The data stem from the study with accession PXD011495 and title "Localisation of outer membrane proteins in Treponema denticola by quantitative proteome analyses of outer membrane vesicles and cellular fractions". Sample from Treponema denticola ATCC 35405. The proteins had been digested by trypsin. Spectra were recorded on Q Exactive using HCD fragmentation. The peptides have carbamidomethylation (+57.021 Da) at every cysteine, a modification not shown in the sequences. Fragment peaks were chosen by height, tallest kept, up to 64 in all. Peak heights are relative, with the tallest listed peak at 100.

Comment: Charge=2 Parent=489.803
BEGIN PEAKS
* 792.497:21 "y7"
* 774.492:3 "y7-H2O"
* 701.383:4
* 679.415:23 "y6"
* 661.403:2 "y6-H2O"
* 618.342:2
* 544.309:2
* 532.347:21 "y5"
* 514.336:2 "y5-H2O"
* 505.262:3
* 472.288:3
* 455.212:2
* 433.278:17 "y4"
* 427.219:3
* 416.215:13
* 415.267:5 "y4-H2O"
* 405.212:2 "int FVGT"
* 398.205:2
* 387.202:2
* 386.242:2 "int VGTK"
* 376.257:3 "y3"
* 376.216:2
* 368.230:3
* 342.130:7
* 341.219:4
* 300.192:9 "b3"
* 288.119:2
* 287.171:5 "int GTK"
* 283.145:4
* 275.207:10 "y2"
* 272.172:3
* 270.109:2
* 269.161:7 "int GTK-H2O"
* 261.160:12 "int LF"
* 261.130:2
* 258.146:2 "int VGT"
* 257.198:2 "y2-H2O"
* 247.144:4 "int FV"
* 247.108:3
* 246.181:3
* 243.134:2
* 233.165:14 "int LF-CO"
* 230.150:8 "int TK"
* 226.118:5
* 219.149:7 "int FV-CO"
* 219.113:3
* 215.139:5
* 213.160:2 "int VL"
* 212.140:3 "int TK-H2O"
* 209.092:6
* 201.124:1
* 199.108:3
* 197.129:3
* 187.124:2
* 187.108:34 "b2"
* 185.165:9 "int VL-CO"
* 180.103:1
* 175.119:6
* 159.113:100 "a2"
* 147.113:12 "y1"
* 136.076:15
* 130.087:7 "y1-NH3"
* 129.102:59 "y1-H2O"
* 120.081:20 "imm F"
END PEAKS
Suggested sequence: SVLFVGTKK, probability 0.99
Modified residues: none
Molecular formula: C46H79N11O12
Calculated monoisotopic mass: 977.5910 Da
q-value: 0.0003
Protein match: Small ribosomal subunit protein uS2 (rpsB, Q73K75)
Position in protein: 66-74